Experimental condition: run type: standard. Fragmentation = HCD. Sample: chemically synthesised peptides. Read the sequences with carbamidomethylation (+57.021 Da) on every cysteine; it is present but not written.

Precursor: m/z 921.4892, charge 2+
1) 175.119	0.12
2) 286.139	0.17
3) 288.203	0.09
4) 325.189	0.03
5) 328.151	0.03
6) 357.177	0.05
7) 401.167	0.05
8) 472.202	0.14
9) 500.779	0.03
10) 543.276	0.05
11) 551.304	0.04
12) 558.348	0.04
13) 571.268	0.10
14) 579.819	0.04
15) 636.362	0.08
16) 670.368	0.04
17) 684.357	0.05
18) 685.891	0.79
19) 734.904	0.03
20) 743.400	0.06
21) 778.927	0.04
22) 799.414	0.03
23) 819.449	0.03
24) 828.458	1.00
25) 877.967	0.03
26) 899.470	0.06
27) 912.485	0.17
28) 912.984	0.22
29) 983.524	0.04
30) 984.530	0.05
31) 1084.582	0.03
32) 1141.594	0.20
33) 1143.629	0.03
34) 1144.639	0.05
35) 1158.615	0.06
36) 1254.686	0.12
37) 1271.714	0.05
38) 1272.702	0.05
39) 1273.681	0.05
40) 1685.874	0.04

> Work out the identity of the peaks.
175.119  y1 +R
558.348  y4 +LNR
500.779  y8^2
551.304  y9^2 +T
1158.615  y10 +G
579.819  y10^2
1271.714  y11 +L
636.362  y11^2
685.891  y12^2 +V
743.400  y13^2 +D
778.927  y14^2 +A
828.458  y15^2 +V
286.139  b3 +ADV
357.177  b4 +A
472.202  b5 +D
571.268  b6 +V
684.357  b7 +L
670.368  y5-17
799.414  y6-17
983.524  y8-17
1084.582  y9-17
1141.594  y10-17
1254.686  y11-17
734.904  y13-17^2
819.449  y15-18^2
543.276  a6
912.485  p-18^2
912.984  p-17^2
401.167  internal DVAD
984.530  y8-17 M+1

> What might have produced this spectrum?
ADVADVLGTALEELNRR (0.99)

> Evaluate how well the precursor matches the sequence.
m/z calculated: 921.4894. Resulting error: -0.2 ppm.

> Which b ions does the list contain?
b3, b4, b5, b6 and b7.

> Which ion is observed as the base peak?
m/z 828.458, ion y15^2, the last 15 residues (VADVLGTALEELNRR), charge 2+.

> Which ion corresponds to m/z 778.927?
Assignment for m/z 778.927: y14^2, i.e. the last 14 residues (ADVLGTALEELNRR), charge 2+.